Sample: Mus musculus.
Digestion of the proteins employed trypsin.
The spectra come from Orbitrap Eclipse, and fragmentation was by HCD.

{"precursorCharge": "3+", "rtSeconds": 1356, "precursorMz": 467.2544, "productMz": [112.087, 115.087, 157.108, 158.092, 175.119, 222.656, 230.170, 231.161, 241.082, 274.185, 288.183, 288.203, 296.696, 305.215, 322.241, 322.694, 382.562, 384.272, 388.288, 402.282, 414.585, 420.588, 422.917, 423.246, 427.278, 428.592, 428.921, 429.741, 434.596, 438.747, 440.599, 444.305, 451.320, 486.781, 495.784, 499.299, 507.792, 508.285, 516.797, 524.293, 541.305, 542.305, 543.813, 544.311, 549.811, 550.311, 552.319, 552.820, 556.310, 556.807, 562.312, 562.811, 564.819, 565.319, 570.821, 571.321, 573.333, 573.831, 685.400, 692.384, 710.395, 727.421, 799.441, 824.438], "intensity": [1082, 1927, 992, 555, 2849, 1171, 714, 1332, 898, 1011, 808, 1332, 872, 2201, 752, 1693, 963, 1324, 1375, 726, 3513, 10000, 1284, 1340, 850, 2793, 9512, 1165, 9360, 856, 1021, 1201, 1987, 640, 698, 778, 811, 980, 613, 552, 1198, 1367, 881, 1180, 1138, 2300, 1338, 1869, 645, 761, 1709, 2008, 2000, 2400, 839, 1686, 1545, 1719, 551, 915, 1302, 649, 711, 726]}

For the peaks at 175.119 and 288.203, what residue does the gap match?
Between the peaks lies a gap of 113.084, matching leucine or isoleucine (L/I), for which the residue mass is 113.084.

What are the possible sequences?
{"[+304.2071]-RNS[+79.9663]VDRIR": "high, 99%"}

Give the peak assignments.
112.087: imm R-NH3
157.108: y1-H2O
158.092: y1-NH3
175.119: y1
222.656: y3++
231.161: b1++
288.183: b2++
288.203: y2
305.215: intact tag
322.694: b3-H3PO4++
427.278: y3-NH3
429.741: b5-H3PO4++
434.596: p-H3PO4+++
444.305: y3
507.792: b6-H3PO4++
542.305: y4-NH3
727.421: y6-H3PO4

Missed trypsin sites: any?
Cleavage did not occur after R1 and R6; the total is 2.